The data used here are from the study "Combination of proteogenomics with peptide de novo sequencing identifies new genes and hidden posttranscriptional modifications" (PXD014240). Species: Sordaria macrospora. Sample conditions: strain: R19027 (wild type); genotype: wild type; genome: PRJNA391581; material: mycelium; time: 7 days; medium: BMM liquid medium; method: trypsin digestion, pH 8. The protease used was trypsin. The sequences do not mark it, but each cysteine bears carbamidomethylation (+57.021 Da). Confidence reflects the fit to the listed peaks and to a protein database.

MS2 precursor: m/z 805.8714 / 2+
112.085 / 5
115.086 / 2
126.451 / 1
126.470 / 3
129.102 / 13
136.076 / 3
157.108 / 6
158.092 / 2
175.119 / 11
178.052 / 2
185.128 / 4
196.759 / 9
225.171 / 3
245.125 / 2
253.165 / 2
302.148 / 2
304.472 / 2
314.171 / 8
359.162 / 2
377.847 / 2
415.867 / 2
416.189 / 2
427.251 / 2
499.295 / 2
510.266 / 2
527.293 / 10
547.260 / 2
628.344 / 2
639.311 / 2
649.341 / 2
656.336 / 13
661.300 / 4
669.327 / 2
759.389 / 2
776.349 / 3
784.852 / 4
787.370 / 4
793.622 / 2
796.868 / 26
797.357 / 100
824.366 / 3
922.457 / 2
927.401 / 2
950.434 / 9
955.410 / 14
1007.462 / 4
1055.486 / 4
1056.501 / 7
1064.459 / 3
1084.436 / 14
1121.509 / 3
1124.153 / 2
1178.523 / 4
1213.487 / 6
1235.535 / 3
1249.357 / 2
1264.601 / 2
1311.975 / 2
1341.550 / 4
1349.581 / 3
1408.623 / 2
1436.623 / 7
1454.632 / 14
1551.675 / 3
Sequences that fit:
#1 RLQEEMYGGGGGGGSR | 0.99
PTMs: none | Elemental formula: C64H103N23O24S | Calculated monoisotopic mass: 1609.7267 Da | Mass error: +1.0 ppm | Backbone bonds with an ion: 14 of 15 | Protein match: UBX domain-containing protein (SMACR_01455, A0A8S8ZTB5) | Position in protein: 136-151 | Taxon: Sordaria macrospora | Order not fixed by the main ion series: none
Matched peaks:
175.119  y1+
547.260  y7+
661.300  y9+
824.366  y10+
955.410  y11+
1084.436  y12+
1213.487  y13+
1341.550  y14+
1454.632  y15+
527.293  b4+
656.336  b5+
787.370  b6+
950.434  b7+
1007.462  b8+
1121.509  b10+
1178.523  b11+
1235.535  b12+
1349.581  b14+
1436.623  b15+
157.108  y1-H2O+
158.092  y1-NH3+
245.125  y2-NH3+
302.148  y3-NH3+
416.189  y5-NH3+
253.165  b2-NH3+
510.266  b4-NH3+
639.311  b5-NH3+
499.295  a4+
628.344  a5+
1408.623  a15+
796.868  precursor-H2O++
797.357  precursor-NH3++
136.076  imm Y